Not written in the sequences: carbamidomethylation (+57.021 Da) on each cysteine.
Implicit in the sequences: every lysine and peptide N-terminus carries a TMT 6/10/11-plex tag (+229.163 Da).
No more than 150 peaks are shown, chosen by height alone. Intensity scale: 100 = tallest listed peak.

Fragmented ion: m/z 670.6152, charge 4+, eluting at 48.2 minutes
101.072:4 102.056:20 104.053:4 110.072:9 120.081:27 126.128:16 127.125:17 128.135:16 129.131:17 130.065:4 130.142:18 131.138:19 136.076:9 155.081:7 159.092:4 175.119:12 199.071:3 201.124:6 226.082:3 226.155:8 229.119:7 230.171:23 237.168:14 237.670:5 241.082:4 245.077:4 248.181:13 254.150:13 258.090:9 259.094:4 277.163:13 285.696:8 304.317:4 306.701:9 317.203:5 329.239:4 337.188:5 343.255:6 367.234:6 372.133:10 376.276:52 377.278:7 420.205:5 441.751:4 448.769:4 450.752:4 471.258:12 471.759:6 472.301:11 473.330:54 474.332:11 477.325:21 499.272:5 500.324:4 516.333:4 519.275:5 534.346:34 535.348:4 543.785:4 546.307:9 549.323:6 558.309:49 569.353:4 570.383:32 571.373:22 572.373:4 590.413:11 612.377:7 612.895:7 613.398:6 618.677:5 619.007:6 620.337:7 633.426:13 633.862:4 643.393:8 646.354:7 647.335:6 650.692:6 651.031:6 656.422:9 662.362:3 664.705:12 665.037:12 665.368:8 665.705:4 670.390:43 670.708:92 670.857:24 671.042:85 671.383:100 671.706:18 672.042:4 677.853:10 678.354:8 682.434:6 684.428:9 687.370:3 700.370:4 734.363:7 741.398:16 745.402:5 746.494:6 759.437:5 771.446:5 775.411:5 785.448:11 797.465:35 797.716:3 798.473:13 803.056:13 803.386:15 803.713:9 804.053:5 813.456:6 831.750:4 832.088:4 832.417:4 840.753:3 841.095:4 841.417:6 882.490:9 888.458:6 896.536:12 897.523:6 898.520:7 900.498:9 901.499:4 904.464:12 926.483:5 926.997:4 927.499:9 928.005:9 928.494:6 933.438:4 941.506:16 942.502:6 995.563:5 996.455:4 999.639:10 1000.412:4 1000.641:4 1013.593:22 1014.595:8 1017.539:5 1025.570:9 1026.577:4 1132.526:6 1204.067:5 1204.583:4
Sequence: IEPIDVEEGDSIVLPCNPPK
Estimated probability: 0.99
Next best: -
Mods: only the fixed ones
Monoisotopic mass: 2678.4243 Da
Matched intensity: 28%
Backbone bonds with an ion: 12 of 19
Observed mass: 2678.432 Da
Residues the ladder does not order: E8-L14, P15-C16
Annotated peaks:
102.056 → imm E
126.128 → tag reporter
127.125 → tag reporter
128.135 → tag reporter
129.131 → tag reporter
130.142 → tag reporter
131.138 → tag reporter
230.171 → cleaved tag
237.168 → y2²⁺
237.670 → y2²⁺ M+1
285.696 → y3²⁺
343.255 → b1
372.133 → int(PCN)
376.276 → y1
377.278 → y1 M+1
471.258 → y6²⁺
471.759 → y6²⁺ M+1
472.301 → b2
473.330 → y2
474.332 → y2 M+1
569.353 → b3
570.383 → y3
682.434 → b4
684.428 → y4
797.465 → b5
798.473 → b5 M+1
896.536 → b6
941.506 → y6
942.502 → y6 M+1
1025.570 → b7
1026.577 → b7 M+1
Probable co-eluting peptide: SQTPGISLPGVLVGTK [z=3] - y2 477.325, y3 534.346, b3 546.307, b7 900.498, y8 999.639, b8 1013.593

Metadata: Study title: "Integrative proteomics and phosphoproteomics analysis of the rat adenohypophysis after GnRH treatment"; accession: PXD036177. The sample was obtained from Rattus norvegicus. Recorded for this sample: material: adenohypophysis; multiplexed conditions: negative control and GnRH (gonadorelin) treated. Digestion enzyme: trypsin. Run on Q Exactive HF, fragmented with HCD.